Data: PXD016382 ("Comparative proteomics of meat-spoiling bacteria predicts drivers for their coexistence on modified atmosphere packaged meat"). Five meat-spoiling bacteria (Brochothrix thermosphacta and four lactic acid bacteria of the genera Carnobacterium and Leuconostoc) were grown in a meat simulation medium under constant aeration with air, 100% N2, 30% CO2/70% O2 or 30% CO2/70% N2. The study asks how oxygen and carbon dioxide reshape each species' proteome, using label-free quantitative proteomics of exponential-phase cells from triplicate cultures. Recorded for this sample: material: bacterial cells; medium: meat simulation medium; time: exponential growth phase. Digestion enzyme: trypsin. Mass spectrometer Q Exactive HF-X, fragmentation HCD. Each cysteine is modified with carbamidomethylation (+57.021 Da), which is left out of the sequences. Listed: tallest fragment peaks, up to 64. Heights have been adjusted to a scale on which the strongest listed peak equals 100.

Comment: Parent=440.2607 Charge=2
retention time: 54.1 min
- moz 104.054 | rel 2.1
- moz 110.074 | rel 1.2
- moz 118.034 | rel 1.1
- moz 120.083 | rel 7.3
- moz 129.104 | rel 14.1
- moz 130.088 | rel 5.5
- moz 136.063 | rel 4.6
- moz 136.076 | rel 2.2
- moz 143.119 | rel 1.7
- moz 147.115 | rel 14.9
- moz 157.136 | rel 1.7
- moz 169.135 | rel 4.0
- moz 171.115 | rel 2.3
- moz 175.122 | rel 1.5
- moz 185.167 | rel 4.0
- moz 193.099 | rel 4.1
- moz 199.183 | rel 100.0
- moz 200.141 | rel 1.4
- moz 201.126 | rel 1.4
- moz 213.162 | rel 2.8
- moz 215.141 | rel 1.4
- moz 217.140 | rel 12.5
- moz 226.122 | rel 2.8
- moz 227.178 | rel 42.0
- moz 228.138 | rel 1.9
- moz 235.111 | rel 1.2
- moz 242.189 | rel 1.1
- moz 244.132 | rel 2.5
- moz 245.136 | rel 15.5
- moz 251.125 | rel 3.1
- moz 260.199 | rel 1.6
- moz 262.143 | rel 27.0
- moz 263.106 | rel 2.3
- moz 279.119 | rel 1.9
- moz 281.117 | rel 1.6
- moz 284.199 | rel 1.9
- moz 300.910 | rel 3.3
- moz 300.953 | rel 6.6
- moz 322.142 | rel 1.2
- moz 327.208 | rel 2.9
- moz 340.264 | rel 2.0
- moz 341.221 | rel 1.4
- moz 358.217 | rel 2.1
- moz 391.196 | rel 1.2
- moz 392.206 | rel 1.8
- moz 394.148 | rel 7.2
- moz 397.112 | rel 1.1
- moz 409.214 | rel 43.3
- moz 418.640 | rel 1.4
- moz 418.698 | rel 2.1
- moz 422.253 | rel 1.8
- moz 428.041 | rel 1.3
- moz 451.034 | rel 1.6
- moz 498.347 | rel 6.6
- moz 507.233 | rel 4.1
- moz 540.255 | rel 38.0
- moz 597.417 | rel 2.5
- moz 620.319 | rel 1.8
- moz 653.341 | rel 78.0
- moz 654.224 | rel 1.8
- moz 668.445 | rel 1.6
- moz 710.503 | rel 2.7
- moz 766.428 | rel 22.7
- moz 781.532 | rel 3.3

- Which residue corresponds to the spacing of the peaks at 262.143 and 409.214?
  The gap equals 147.071 and corresponds to phenylalanine (F), which has a residue mass of 147.068.

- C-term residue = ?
  Lysine [K].

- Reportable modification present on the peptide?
  No, none to report.

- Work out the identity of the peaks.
  147.115: y1, 262.143: y2, 409.214: y3, 540.255: y4, 653.341: y5, 766.428: y6, 227.178: b2, 340.264: b3, 129.104: y1-H2O, 130.088: y1-NH3, 244.132: y2-H2O, 199.183: a2, 217.140: internal IM-CO, 235.111: internal FD-CO, 245.136: internal IM, 251.125: internal MF-CO, 263.106: internal FD, 279.119: internal MF, 392.206: internal IMF, 394.148: internal MFD, 507.233: internal IMFD, 104.054: immonium M, 120.083: immonium F

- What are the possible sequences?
  LLIMFDK [99%]

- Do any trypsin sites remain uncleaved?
  Zero missed sites.

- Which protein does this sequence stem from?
  PIL3_5 (BN424_pb0005, A0A1Z5AZ60, Carnobacterium maltaromaticum), residues 34 to 40.

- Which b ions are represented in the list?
  b2 and b3.